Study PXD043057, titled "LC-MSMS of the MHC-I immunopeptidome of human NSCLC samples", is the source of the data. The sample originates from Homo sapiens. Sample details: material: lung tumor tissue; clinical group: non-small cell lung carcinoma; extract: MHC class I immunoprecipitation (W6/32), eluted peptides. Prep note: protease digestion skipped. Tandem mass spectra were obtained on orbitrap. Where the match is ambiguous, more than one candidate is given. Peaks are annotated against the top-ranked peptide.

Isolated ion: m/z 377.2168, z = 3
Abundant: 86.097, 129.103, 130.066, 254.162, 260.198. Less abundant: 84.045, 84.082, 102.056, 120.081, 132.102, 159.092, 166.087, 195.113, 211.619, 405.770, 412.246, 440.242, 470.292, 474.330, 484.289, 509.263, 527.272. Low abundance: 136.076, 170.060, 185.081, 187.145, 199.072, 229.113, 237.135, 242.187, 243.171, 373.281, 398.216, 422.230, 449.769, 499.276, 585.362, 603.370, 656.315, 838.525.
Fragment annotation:
  132.10 y_1 +L
  260.20 y_2 +K
  373.28 y_3 +I
  187.15 y_3²⁺
  474.33 y_4 +T
  603.37 y_5 +E
  254.16 b_2 +RP
  440.24 b_3 +W
  527.27 b_4 +S
  656.32 b_5 +E
  242.19 y_2-H2O
  243.17 y_2-NH3
  585.36 y_5-H2O
  237.14 b_2-NH3
  422.23 b_3-H2O
  211.62 b_3-H2O²⁺
  509.26 b_4-H2O
  412.25 a_3
  499.28 a_4
  84.05 imm E-H2O
  84.08 imm K-NH3
  86.10 imm L/I
  102.06 imm E
  159.09 imm W
Ranking:
#1 RPWSETIKL [0.99]
Calculated monoisotopic mass: 1128.6291 Da; Intensity explained: 61%; Bond coverage: 7 of 8; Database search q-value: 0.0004; From protein: Mediator of RNA polymerase II transcription subunit 1 (MED1, Q15648); Location: 31-39; Neutral mass: 1128.629 Da; Stretches of unproven order: R1-P2